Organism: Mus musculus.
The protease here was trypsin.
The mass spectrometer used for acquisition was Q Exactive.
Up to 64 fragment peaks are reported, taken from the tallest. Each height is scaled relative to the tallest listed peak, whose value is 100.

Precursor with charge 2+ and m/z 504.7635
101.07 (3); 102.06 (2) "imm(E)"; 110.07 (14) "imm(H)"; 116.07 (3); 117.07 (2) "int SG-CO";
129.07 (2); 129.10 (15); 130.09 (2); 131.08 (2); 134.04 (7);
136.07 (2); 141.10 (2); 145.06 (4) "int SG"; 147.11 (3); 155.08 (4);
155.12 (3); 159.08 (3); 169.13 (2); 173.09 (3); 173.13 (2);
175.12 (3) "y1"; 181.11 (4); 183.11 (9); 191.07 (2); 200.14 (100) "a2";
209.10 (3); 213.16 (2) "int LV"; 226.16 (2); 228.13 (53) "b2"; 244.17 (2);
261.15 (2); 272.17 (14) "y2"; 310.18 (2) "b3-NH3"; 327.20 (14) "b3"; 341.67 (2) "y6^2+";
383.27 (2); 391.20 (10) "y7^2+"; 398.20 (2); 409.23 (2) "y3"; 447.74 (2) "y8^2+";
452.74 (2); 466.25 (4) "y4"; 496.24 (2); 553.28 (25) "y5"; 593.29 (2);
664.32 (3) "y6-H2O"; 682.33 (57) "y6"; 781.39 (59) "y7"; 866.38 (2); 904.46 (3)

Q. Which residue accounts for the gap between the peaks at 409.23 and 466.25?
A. Subtraction gives 57.02, which matches the residue mass of glycine (G) (57.02).

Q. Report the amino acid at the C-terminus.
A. Arginine (R)

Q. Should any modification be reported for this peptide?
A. Modifications to report: none.

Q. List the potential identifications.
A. NLVESGHPR
Assignment confidence: 99%

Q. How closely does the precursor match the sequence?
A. Expected m/z 504.7647; deviation -2.4 ppm.

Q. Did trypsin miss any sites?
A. Zero missed sites.

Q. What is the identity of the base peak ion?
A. m/z 200.14 represents a2, namely the first 2 residues (NL), charge 1+, minus CO.